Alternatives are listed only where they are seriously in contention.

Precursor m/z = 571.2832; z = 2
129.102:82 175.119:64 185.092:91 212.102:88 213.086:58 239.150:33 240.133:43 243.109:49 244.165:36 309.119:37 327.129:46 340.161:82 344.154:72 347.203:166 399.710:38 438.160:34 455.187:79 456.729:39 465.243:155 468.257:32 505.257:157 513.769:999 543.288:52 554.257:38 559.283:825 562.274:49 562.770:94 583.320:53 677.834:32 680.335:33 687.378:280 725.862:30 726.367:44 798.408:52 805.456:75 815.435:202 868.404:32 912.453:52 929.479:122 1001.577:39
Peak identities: 175.119 is y1+ | 347.203 is y3+ | 559.283 is y5+ | 687.378 is y6+ | 815.435 is y7+ | 929.479 is y8+ | 465.243 is y8++ | 513.769 is y9++ | 213.086 is b2+ | 327.129 is b3+ | 455.187 is b4+ | 680.335 is b6+ | 798.408 is y7-NH3+ | 399.710 is y7-NH3++ | 912.453 is y8-NH3+ | 456.729 is y8-NH3++ | 505.257 is y9-NH3++ | 309.119 is b3-H2O+ | 438.160 is b4-NH3+ | 185.092 is a2+ | 562.274 is p-H2O++ | 562.770 is p-NH3++ | 212.102 is internal PN | 243.109 is internal NQ | 340.161 is internal PNQ | 468.257 is internal PNQK
Ranking:
1. DPNQKPDTAR: confident, 99%
Calculated monoisotopic mass: 1140.5523 Da; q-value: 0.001; From protein: Glutamate decarboxylase (Amuc_0372, B2UN99); Residues: 3-12; Taxon: Akkermansia muciniphila; Precursor neutral mass: 1140.552 Da; Cleavage: one end was not made by the enzyme; Order not fixed by the main ion series: T8-A9

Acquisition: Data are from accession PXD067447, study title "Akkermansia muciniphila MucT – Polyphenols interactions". The biological source of the sample is Akkermansia muciniphila ATCC BAA-835. Sample details: strain: MucT (ATCC BAA-835); material: cells; medium: basal medium; treatment: vehicle control; time: 21 h. The sample was digested using trypsin. Measured on Orbitrap Exploris 480 (HCD).